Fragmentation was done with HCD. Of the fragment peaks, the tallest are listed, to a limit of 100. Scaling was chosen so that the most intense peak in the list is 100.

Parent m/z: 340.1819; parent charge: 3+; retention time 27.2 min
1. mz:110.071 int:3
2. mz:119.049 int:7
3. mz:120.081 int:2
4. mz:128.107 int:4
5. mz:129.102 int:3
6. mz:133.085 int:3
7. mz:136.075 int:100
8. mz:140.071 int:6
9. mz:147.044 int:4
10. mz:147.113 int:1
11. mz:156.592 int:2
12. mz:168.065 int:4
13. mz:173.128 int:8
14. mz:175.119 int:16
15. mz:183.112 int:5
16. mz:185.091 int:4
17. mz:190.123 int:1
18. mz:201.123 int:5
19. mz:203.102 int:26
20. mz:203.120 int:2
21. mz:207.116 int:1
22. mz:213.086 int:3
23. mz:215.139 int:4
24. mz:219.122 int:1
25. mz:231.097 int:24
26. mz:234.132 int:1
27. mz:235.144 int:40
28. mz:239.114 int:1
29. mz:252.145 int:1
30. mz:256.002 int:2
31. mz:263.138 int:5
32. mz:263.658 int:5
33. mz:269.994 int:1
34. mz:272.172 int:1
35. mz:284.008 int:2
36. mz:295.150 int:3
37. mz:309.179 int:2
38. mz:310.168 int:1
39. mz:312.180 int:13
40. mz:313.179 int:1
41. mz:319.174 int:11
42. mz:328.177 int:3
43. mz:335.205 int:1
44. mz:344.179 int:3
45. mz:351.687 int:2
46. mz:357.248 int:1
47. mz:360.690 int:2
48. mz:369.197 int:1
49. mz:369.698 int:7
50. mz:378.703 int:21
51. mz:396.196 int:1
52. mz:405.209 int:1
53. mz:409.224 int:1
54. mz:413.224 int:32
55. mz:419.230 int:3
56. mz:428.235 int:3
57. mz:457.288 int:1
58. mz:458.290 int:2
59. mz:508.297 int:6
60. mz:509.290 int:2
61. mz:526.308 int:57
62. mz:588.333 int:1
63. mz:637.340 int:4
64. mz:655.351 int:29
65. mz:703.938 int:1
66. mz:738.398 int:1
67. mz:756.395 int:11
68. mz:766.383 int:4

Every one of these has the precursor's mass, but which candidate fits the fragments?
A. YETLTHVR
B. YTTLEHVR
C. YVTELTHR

YVTELTHR (C).

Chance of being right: 99%
Assignments: 136.075 -> immonium Y, 526.308 -> y4, 235.144 -> a2, 413.224 -> y3, 655.351 -> y5, 203.102 -> internal-TE-CO, 231.097 -> internal-TE, 378.703 -> y6^2, 175.119 -> y1, 312.180 -> y2, 756.395 -> y6, 319.174 -> y5-H2O^2, 173.128 -> internal-VT-CO, 369.698 -> y6-H2O^2, 508.297 -> y4-H2O, 263.658 -> y4^2, 201.123 -> internal-VT, 183.112 -> internal-VT-H2O, 263.138 -> b2, 637.340 -> y5-H2O, 215.139 -> internal-LT, 328.177 -> y5^2, 213.086 -> internal-TE-H2O, 428.235 -> y7^2, 419.230 -> y7-H2O^2, 295.150 -> y2-NH3, 110.071 -> immonium H, 344.179 -> internal-TEL, 156.592 -> y2^2, 239.114 -> internal-TH, 207.116 -> y3^2, 219.122 -> y5^3, 396.196 -> y3-NH3